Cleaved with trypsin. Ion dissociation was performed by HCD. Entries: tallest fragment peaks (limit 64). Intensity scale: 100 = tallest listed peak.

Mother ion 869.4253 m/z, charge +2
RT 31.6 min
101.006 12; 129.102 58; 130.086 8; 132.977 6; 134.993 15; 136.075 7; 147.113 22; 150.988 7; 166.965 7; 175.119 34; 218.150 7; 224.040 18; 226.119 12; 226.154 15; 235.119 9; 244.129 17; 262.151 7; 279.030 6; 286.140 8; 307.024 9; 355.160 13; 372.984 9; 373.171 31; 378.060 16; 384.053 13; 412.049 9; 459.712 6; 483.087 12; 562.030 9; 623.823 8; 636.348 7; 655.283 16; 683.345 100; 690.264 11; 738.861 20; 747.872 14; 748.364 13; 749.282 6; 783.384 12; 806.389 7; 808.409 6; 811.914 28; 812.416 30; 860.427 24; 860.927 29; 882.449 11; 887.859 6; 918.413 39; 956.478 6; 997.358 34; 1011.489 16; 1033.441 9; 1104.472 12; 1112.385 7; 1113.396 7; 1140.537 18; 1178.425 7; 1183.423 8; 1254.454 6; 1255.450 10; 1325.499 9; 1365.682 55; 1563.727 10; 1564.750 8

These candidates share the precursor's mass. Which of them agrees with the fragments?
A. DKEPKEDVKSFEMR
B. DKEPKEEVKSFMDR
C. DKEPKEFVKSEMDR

It's B: DKEPKEEVKSFMDR. b and y ions with a match: 10 for A, 13 for B and 10 for C.

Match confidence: 99%
Explained peaks: 175.119 y(1), 655.283 y(5), 783.384 y(6), 882.449 y(7), 1011.489 y(8), 1140.537 y(9), 1365.682 y(11), 683.345 y(11) 2+, 747.872 y(12) 2+, 811.914 y(13) 2+, 244.129 b(2), 373.171 b(3), 1563.727 b(13), 738.861 y(12)-H2O 2+, 226.119 b(2)-H2O, 355.160 b(3)-H2O, 860.427 parent-H2O 2+, 226.154 PK internal, 812.416 y(13) 2+ isotope, 860.927 parent-H2O 2+ isotope